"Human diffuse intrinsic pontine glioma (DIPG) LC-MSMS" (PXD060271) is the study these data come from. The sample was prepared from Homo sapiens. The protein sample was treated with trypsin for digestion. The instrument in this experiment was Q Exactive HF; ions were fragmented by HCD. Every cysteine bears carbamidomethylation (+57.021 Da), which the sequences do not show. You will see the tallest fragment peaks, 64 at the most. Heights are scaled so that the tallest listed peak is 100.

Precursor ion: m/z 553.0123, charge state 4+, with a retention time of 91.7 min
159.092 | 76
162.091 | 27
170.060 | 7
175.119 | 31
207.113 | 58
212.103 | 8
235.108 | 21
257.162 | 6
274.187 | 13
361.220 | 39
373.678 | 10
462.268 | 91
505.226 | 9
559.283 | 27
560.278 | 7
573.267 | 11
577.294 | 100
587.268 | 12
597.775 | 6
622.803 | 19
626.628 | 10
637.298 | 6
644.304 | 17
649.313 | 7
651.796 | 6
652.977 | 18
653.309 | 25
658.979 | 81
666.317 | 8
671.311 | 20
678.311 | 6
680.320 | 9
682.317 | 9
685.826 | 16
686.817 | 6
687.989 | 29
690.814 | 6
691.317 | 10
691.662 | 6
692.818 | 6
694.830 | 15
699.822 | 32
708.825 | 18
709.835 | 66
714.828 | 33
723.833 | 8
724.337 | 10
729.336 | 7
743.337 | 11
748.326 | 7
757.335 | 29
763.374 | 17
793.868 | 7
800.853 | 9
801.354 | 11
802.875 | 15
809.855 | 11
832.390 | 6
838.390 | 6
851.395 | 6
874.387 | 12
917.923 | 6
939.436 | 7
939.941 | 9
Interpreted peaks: -
Peptide: unknown
Precursor neutral mass: 2208.020 Da